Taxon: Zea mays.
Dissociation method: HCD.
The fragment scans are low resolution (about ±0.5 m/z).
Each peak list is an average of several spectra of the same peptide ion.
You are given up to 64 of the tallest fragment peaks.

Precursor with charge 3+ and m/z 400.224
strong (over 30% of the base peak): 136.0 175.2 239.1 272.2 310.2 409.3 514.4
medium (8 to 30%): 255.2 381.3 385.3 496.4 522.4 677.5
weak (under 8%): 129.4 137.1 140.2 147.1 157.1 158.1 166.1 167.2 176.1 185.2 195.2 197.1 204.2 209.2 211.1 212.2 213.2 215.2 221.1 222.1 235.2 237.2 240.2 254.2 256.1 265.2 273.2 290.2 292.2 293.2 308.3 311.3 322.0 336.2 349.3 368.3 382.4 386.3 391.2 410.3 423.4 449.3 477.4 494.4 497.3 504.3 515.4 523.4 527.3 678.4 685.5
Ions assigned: 136.0 -> Imm-Y | 175.2 -> y1 | 211.1 -> a2 | 221.1 -> b2-18 | 239.1 -> b2 | 255.2 -> y2-17 | 272.2 -> y2 | 292.2 -> b3-18 | 310.2 -> b3 | 381.3 -> a4 | 385.3 -> y3 | 386.3 -> y3 M+1 | 391.2 -> b4-18 | 409.3 -> b4 | 410.3 -> b4 M+1 | 496.4 -> y4-18 | 514.4 -> y4 | 515.4 -> y4 M+1 | 522.4 -> b5 | 523.4 -> b5 M+1 | 677.5 -> y5 | 678.4 -> y5 M+1 | 685.5 -> b6
Sequence: THAVLYELPR - near certain, 99%
PTMs: none
Intensity explained: 77%
Cleavages seen: 8 of 9